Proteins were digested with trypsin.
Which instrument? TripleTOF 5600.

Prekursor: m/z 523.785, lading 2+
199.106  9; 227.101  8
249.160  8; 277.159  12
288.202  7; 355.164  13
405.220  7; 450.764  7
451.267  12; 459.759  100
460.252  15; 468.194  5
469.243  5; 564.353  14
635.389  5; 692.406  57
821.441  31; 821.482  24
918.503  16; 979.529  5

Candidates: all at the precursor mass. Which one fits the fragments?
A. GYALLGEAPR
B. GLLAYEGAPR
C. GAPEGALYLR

Candidate C, GAPEGALYLR. Matched b and y ions stand at 1 for A, 0 for B and 9 for C.

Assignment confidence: firm, 99%
Annotated peaks:
* 459.759 = y8++
* 692.406 = y6
* 821.441 = y7
* 918.503 = y8
* 564.353 = y4
* 355.164 = b4
* 451.267 = y3
* 199.106 = int(PE-CO)
* 227.101 = int(PE)
* 288.202 = y2
* 635.389 = y5